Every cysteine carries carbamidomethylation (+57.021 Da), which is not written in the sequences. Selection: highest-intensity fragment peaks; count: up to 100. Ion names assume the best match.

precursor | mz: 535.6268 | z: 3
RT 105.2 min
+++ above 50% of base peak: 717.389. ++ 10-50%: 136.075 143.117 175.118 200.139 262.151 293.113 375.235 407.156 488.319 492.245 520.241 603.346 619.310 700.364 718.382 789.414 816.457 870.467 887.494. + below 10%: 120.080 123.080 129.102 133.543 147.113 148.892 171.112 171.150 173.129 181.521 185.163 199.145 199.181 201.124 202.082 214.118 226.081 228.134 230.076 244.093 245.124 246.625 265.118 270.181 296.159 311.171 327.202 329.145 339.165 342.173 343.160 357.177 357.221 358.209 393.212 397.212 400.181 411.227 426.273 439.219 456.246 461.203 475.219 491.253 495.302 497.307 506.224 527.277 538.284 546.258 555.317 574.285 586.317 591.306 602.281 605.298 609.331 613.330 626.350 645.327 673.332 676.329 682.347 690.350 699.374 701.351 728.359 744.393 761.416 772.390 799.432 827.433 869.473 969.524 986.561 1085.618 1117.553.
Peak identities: 136.08 (immonium Y) | 143.12 (internal VA-CO) | 171.11 (internal VA) | 171.15 (internal VV-CO) | 173.13 (internal LS-CO) | 175.12 (y1) | 199.15 (internal VV) | 200.14 (internal NI-CO) | 201.12 (internal LS) | 202.08 (internal ND-CO) | 214.12 (internal VN) | 226.08 (internal EN-H2O) | 228.13 (internal NI) | 230.08 (internal ND) | 244.09 (internal EN) | 245.12 (y2-NH3) | 262.15 (y2) | 265.12 (a2) | 270.18 (internal VVA) | 293.11 (b2) | 327.20 (internal NIV) | 329.15 (internal VND) | 339.17 (internal ENI-H2O) | 343.16 (internal NDI) | 357.18 (internal ENI) | 357.22 (y3-H2O) | 358.21 (y3-NH3) | 375.24 (y3) | 400.18 (internal AVND) | 407.16 (b3) | 426.27 (internal NIVV) | 456.25 (internal ENIV) | 488.32 (y4) | 492.25 (a4) | 520.24 (b4) | 586.32 (y5-NH3) | 602.28 (b5-NH3) | 603.35 (y5) | 619.31 (b5) | 699.37 (y6-H2O) | 700.36 (b6-H2O) | 701.35 (b6-NH3) | 717.39 (y6) | 718.38 (b6) | 761.42 (a7) | 772.39 (b7-NH3) | 789.41 (b7) | 799.43 (y7-NH3) | 816.46 (y7) | 870.47 (b8-H2O) | 887.49 (y8) | 986.56 (y9) | 1117.55 (b10)
ID: YENIVVAVNDILSR
Conf.: high, 99%
Competing matches: -
Modifications: none; Chemical formula: C71H117N19O23; Error: +1.0 ppm; Share of listed intensity explained: 82%; Cleavages seen: 12 of 13; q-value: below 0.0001; Organism: Pisum sativum; Order taken from the database: Y1-E2

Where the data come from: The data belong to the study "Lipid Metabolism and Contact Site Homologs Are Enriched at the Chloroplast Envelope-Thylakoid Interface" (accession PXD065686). Sample organism: Lathyrus oleraceus. Experimental condition: material: chloroplast membrane fraction; extract: sucrose gradient membrane fraction, in-gel tryptic digest. The proteins underwent trypsin digestion. The data come from Orbitrap Eclipse.